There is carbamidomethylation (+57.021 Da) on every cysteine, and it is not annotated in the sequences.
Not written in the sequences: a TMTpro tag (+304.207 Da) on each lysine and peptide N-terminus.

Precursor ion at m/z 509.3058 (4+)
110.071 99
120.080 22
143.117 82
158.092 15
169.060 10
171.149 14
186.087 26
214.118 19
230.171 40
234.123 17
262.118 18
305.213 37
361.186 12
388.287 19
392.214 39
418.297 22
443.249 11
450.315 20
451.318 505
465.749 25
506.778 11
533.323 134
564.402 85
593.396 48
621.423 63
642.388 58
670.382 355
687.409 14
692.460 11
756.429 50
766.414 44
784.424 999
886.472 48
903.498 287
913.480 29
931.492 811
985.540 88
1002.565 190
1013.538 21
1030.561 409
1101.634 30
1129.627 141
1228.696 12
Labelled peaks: 784.424 b4, 931.492 b5, 451.318 y1, 1030.561 b6, 670.382 b3, 903.498 a5, 1002.565 a6, 1129.627 b7, 533.323 b2, 110.071 imm. H, 564.402 y2, 621.423 y3, 642.388 a3, 756.429 a4, 766.414 b4-H2O, 305.213 cleaved tag, 1101.634 a7, 913.480 b5-H2O, 186.087 int(NA), 120.080 imm. F, 418.297 b1, 1013.538 b6-NH3, 214.118 int(VN), 262.118 int(NF), 234.123 int(NF-CO), 158.092 int(NA-CO), 361.186 int(NFV), 1228.696 b8, 506.778 b6-H2O²⁺, 692.460 y4
Call: IDHNFVVVNAGLK [0.99]
PTMs: only the fixed ones; Precursor mass error: +1.1 ppm; Share of listed intensity explained: 91%; Bonds covered: 12 of 12

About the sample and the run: The proteins underwent trypsin digestion. Spectra were acquired on Orbitrap Exploris 480. Note that fragments of known charge are reported as if singly charged.